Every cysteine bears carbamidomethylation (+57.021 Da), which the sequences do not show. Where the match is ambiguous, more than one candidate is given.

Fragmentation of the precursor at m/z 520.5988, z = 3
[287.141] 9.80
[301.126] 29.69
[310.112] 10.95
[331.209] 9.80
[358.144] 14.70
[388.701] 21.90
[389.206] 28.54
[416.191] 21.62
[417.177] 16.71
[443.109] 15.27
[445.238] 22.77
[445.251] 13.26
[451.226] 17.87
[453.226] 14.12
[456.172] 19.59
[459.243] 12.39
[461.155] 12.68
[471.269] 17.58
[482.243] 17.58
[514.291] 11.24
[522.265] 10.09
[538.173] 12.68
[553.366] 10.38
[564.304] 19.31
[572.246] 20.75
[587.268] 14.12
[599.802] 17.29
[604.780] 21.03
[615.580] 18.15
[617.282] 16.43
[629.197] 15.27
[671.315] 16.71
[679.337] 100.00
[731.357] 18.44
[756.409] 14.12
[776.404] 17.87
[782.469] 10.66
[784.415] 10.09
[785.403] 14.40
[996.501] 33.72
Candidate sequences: {"VVYHGDLPDLFRE": 0.99}
Modified residues: none
Precursor error: -2.2 ppm
Cleavages seen: 6 of 12
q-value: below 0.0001
Source protein: Cytochrome c-type biogenesis protein CcmE (ccmE, B8H1L5)
Position in protein: 91-103
Residues whose order the peaks leave open: V1-Y3, H4-D6, F11-E13
Ion assignments:
451.226: y3
564.304: y4
679.337: y5
776.404: y6
388.701: y6++
445.238: y7++
599.802: y10++
671.315: b6
522.265: y9-H2O++
310.112: HGD internal

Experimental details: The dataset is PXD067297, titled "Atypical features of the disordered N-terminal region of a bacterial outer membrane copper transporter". Sample: Caulobacter vibrioides NA1000. Recorded for this sample: strain: NA1000; medium: PYE. Cleavage enzyme: trypsin. Which instrument? timsTOF Pro.